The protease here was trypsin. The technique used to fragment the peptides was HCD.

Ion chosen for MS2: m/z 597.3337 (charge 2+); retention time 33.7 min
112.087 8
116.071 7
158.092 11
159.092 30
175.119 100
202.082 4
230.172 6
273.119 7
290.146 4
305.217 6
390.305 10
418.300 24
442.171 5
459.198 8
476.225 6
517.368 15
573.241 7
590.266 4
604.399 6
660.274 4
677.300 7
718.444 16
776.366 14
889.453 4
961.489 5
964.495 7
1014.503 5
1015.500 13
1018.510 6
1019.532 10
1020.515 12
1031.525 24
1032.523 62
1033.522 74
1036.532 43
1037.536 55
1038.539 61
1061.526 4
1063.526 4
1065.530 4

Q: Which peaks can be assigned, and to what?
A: 175.119: y1 +R, 290.146: y2 +D, 476.225: y3 +W, 590.266: y4 +N, 677.300: y5 +S, 776.366: y6 +V, 418.300: b1 +(tmtpro)-I, 517.368: b2 +V, 604.399: b3 +S, 718.444: b4 +N, 1019.532: b6 +WD, 158.092: y1-17, 273.119: y2-17, 459.198: y3-17, 573.241: y4-17, 660.274: y5-17, 390.305: a1, 202.082: SN internal, 112.087: Imm-R-17, 159.092: Imm-W, 305.217: intact tag

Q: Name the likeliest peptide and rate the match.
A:
1. (tmtpro)-IVSNWDR | 0.99

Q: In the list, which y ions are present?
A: y1, y2, y3, y4, y5 and y6.

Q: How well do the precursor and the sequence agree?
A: Since the calculated m/z is 597.3335, the error works out to +0.3 ppm.

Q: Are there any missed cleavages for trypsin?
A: Zero.